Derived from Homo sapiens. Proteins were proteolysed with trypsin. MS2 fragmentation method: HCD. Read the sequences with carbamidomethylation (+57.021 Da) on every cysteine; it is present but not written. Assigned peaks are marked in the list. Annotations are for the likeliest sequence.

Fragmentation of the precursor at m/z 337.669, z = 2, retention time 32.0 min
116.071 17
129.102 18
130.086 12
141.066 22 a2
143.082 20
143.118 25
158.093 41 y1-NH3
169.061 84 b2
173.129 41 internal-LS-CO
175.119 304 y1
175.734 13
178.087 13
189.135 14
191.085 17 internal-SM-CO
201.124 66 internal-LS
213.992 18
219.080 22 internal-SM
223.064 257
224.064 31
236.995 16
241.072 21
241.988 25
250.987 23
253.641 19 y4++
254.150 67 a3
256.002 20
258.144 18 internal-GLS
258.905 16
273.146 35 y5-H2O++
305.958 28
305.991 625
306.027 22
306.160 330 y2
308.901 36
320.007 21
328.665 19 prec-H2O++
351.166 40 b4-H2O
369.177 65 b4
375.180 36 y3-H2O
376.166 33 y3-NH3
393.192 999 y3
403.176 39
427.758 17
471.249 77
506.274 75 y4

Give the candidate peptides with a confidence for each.
[-17.0265]-QGLSMR
P(correct): 90%

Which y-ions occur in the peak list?
y1, y2, y3 and y4.

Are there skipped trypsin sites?
No missed cleavages.

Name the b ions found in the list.
b2 and b4.

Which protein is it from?
Small ubiquitin-related modifier 3 (SUMO3, P55854), residues 50 to 55; number of other genes with the same peptide: 1.